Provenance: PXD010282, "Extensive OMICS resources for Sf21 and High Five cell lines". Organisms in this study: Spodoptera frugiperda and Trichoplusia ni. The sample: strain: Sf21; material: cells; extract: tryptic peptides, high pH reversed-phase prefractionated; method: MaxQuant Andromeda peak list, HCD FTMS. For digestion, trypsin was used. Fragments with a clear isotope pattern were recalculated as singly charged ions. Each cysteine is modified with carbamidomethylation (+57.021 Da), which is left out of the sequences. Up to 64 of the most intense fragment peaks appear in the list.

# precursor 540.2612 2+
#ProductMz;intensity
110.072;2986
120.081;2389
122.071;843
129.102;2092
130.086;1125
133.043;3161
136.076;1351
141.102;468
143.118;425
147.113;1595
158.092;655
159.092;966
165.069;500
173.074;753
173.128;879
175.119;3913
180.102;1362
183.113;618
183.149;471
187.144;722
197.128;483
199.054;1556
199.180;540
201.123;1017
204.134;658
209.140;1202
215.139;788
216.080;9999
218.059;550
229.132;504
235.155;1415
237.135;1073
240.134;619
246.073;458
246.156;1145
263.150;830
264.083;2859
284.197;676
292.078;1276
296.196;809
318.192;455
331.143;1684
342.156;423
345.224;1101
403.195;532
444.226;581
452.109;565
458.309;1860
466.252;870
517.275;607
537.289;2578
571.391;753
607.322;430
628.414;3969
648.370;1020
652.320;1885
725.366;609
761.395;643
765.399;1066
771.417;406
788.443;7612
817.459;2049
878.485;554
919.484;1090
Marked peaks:
788.443: y7
628.414: y6
175.119: y1
133.043: a1
264.083: a2
458.309: y4
331.143: int CGL
292.078: b2
246.156: y2
345.224: y3
919.484: y8
571.391: y5
284.197: int GLL
158.092: y1-17
444.226: int CGLL
452.109: b3
229.132: y2-17
771.417: y7-17
Best candidate: CMCGLLVAR
Confidence: 99%
Mods: only the fixed ones
Elemental formula: C43H78N14O12S3
Precursor error: -0.7 ppm
Intensity explained: 38%
Cleavages seen: 8 of 8
Neutral mass: 1078.508 Da
Order taken from the database: none